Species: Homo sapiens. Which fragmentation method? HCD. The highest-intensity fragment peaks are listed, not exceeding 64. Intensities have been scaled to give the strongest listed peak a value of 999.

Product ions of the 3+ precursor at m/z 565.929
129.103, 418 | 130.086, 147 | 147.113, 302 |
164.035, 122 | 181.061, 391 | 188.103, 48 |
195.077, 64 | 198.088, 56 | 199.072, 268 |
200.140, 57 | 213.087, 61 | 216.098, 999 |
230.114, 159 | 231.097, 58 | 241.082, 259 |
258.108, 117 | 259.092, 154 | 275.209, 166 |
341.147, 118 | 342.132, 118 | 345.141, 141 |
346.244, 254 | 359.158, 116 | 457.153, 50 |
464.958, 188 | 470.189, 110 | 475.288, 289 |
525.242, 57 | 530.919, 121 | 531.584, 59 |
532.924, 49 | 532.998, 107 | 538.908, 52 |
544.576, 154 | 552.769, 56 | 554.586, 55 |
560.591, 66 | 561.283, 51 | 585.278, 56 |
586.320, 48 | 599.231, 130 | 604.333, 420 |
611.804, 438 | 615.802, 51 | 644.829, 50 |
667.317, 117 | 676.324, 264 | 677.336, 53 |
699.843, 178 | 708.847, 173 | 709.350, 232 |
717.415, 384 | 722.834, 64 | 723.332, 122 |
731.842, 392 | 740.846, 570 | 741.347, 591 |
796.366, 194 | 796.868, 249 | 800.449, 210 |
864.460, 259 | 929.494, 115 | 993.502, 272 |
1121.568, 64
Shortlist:
- SQEETQEM[Oxidation]LEEAKK [secure, 99%]
Modified residues: oxidation on M8 | Monoisotopic mass: 1694.7669 Da | Matched intensity: 79% | Bonds covered: 12 of 13 | Organism: Homo sapiens | Measured neutral mass: 1694.765 Da | Residues whose order the peaks leave open: S1-Q2
Peaks accounted for:
y1: 147.113
y2: 275.209
y3: 346.244
y4: 475.288
y5: 604.333
y6: 717.415
y7: 864.460
y8: 993.502
y9^2: 561.283
y10^2: 611.804
y11^2: 676.324
y12^2: 740.846
b2: 216.098
b3: 345.141
y1-H2O: 129.103
y1-NH3: 130.086
y5-H2O: 586.320
y7-CH4SO: 800.449
y8-CH4SO: 929.494
y9-NH3^2: 552.769
y11-H2O^2: 667.317
y12-CH4SO^2: 708.847
y12-H2O^2: 731.842
y13-NH3^2: 796.366
b2-H2O: 198.088
b2-NH3: 199.072
b4-NH3: 457.153
a2: 188.103
internal AK: 200.140
internal ET-H2O: 213.087
internal TQ: 230.114
internal ET: 231.097
internal EE-H2O: 241.082
internal QE: 258.108
internal EE: 259.092
internal ETQ-H2O: 341.147
internal ETQ: 359.158
y12-CH4SO^2+i: 709.350
y12^2+i: 741.347
y13-NH3^2+i: 796.868